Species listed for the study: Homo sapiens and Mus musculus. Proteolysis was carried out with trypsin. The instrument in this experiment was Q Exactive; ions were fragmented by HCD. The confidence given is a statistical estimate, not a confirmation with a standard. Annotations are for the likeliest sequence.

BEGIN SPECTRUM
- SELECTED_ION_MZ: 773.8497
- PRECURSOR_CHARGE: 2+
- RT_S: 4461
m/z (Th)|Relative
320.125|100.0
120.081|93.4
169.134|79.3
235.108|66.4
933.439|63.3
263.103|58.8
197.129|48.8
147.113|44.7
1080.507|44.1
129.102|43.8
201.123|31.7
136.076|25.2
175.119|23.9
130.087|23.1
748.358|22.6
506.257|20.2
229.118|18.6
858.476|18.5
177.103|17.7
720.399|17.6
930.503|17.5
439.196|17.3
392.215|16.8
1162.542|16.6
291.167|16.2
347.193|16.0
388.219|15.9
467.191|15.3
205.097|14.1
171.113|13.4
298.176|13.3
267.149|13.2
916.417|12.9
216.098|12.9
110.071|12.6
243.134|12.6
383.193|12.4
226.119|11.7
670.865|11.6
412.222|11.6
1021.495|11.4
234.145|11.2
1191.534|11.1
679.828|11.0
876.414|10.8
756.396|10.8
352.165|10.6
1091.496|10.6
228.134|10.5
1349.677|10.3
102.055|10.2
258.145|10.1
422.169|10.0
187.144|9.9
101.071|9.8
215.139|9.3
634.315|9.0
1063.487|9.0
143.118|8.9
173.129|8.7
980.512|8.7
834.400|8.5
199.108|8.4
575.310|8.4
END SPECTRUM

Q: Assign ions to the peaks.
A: 147.113 -> y1 +K | 234.145 -> y2 +S | 291.167 -> y3 +G | 392.215 -> y4 +T | 506.257 -> y5 +N | 634.315 -> y6 +Q | 748.358 -> y7 +N | 876.414 -> y8 +Q | 933.439 -> y9 +G | 1080.507 -> y10 +F | 263.103 -> b2 +DF | 320.125 -> b3 +G | 467.191 -> b4 +F | 129.102 -> y1-H2O | 130.087 -> y1-NH3 | 916.417 -> y9-NH3 | 1063.487 -> y10-NH3 | 235.108 -> a2 | 439.196 -> a4 | 177.103 -> internal FG-CO | 205.097 -> internal FG | 216.098 -> internal NT | 352.165 -> internal FGF | 101.071 -> Imm-Q | 120.081 -> Imm-F

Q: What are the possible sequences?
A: DFGFFGQNQNTGSK, 99%

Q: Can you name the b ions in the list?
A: b2, b3 and b4.

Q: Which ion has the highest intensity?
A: The peak at m/z 320.125 is b3: the first 3 residues (DFG), charge 1+.

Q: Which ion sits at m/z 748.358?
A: m/z 748.358 is due to y7, that is, the last 7 residues (NQNTGSK), charge 1+.

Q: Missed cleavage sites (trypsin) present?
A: The peptide contains none.